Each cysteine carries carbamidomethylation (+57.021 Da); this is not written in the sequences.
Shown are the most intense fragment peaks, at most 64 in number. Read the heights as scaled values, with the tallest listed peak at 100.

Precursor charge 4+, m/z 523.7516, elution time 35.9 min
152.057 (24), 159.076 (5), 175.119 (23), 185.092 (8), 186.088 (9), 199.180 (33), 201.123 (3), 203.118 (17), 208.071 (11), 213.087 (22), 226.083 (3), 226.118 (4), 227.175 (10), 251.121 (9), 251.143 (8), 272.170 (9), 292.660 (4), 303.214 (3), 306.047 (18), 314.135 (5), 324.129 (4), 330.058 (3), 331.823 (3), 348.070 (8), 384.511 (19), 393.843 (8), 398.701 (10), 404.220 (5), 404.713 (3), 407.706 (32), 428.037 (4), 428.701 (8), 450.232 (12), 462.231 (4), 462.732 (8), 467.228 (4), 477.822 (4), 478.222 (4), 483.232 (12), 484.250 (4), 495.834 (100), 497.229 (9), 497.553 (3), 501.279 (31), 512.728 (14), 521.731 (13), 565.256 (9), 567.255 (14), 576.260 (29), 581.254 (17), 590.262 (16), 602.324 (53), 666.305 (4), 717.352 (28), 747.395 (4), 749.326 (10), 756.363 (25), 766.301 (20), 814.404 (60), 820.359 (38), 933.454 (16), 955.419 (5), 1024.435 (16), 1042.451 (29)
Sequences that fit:
#1 DAHTDRSTASHVPDTPQTR | almost certain, 99%
Chemical formula: C84H134N30O33
Precursor error: +2.1 ppm
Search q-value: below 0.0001
From protein: AMP nucleosidase (SPO3342, Q5LN70)
Residues: 22-40
Organism: Ruegeria pomeroyi
Observed mass: 2090.977 Da
Peak assignments:
159.076: a2
175.119: y1
185.092: PD-CO internal
213.087: PD internal
226.118: PQ internal
251.143: y4++
292.660: y5-H2O++
314.135: PDT internal
324.129: b3
393.843: b11+++
398.701: y7-H2O++
404.220: y3
407.706: y7++
478.222: b9++
484.250: y4-NH3
497.553: b14+++
501.279: y4
512.728: b10-H2O++
521.731: b10++
581.254: b11-H2O++
590.262: b11++
602.324: y5
717.352: y6
766.301: b7-NH3
814.404: y7
955.419: b9
1024.435: b10-H2O
1042.451: b10

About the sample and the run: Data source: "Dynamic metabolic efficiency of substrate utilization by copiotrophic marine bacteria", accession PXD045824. The study covers Alteromonas macleodii and Ruegeria pomeroyi DSS-3. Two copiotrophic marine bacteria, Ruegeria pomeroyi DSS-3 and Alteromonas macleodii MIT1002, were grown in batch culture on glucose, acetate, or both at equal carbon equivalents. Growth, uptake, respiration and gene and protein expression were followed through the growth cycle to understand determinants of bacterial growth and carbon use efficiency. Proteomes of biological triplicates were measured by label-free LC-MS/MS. Sample details: strain: DSS-3; material: cells; medium: glucose + acetate. Cleavage enzyme: trypsin. Which instrument? Orbitrap Fusion.